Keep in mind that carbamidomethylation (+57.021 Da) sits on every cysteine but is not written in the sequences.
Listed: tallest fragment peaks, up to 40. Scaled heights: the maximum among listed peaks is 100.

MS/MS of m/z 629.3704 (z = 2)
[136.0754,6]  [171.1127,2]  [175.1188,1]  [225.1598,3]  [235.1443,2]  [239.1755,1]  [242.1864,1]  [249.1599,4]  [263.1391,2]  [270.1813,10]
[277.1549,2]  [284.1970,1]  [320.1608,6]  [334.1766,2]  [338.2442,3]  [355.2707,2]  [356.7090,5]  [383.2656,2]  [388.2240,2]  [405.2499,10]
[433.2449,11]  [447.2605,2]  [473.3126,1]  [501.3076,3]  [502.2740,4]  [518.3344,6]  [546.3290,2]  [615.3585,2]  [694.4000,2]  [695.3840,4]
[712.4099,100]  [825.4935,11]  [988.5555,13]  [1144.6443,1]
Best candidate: LGVYIPLGGVNR (confidence 0.99)
Molecular formula: C58H96N16O15; Monoisotopic mass: 1256.7241 Da; Precursor error: +1.7 ppm; Explained intensity: 90%; Cleavages seen: 8 of 11; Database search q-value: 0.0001; Measured neutral mass: 1256.726 Da; Residues the ladder does not order: G8-N11
Peak identities:
[136.0754,6](immonium Y)  [171.1127,2](b2)  [175.1188,1](y1)  [225.1598,3](?)  [235.1443,2](int(VY-CO))  [239.1755,1](?)  [242.1864,1](a3)  [249.1599,4](int(YI-CO))  [263.1391,2](int(VY))  [270.1813,10](b3)
[277.1549,2](int(YI))  [284.1970,1](?)  [320.1608,6](int(GVY))  [334.1766,2](?)  [338.2442,3](?)  [355.2707,2](?)  [356.7090,5](y7++)  [383.2656,2](?)  [388.2240,2](?)  [405.2499,10](a4)
[433.2449,11](b4)  [447.2605,2](?)  [473.3126,1](?)  [501.3076,3](?)  [502.2740,4](y5)  [518.3344,6](a5)  [546.3290,2](b5)  [615.3585,2](y6)  [694.4000,2](?)  [695.3840,4](y7-NH3)
[712.4099,100](y7)  [825.4935,11](y8)  [988.5555,13](y9)  [1144.6443,1](y11)

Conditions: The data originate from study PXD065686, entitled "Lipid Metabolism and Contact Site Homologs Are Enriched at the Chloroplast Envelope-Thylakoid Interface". The biological source of the sample is Lathyrus oleraceus. Recorded for this sample: material: chloroplast membrane fraction; extract: sucrose gradient membrane fraction, in-gel tryptic digest. The protein sample was treated with trypsin for digestion. Acquired on Orbitrap Eclipse.